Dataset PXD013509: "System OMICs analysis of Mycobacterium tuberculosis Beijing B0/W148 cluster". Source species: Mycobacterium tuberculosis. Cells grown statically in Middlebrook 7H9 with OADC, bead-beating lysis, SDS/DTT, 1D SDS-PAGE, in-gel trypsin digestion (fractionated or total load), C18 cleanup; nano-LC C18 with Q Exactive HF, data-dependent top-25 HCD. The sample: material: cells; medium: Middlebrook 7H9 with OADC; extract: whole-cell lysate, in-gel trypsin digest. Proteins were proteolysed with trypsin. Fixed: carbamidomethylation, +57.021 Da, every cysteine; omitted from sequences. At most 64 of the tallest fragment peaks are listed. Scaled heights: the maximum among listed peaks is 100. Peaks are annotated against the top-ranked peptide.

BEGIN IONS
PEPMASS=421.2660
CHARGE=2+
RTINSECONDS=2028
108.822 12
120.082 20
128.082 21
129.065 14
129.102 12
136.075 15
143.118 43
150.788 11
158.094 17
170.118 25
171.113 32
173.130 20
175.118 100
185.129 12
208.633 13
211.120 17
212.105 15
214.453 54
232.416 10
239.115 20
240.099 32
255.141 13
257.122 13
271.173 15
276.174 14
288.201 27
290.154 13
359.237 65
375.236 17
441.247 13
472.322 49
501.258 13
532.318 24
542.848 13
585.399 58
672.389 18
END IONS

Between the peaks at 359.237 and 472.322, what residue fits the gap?
The interval measures 113.085 and matches leucine or isoleucine (L/I), residue mass 113.084.

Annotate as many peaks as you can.
y1-NH3: 158.094
y1: 175.118
int LA: 185.129
b2-H2O: 239.115
b2-NH3: 240.099
b2: 257.122
y2-NH3: 271.173
y2: 288.201
y3: 359.237
y4: 472.322
y5: 585.399

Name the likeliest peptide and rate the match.
QQLLALR, very strong, 99%

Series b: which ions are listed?
b2.

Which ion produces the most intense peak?
m/z: 175.118 | Ion: y1 | Description: the last residue (R), charge 1+